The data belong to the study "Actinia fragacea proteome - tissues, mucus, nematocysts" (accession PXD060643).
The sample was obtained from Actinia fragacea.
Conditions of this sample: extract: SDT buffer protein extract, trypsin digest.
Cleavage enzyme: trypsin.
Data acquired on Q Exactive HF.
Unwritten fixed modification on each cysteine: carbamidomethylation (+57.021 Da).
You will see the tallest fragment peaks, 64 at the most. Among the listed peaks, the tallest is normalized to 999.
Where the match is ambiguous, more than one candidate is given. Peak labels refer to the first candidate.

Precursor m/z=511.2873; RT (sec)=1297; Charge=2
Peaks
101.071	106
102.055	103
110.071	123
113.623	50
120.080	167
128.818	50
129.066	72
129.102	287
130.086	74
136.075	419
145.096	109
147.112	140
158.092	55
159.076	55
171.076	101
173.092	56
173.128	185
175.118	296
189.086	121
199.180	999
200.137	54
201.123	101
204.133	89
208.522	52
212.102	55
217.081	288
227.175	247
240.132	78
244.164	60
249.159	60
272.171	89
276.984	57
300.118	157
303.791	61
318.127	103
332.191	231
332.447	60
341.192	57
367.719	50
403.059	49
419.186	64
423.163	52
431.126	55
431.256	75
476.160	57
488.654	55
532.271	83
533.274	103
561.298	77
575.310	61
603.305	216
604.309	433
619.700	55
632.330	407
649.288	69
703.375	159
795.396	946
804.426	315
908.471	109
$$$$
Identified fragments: 129.102 [y1-H2O], 130.086 [y1-NH3], 136.075 [immonium Y], 147.112 [y1], 199.180 [a2], 200.137 [y2-H2O], 201.123 [y2-NH3], 227.175 [b2], 332.191 [y3], 431.256 [y4], 575.310 [y6], 632.330 [y7], 795.396 [y8], 804.426 [b8], 908.471 [y9]
Rank 1: IIYGGSVNAK - secure
Modified residues: none
Formula: C46H76N12O14
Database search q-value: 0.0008
Source protein: Triosephosphate isomerase (LOC116304410, A0A6P8IS64)
Position in protein: 205-214
Precursor neutral mass: 1020.560 Da
Apparently also in the isolation window: TDTVALEDR (2+, m/z 510.25): 175.118 [y1], 217.081 [b2], 318.127 [b3], 419.186 [y3], 532.271 [y4], 603.305 [y5]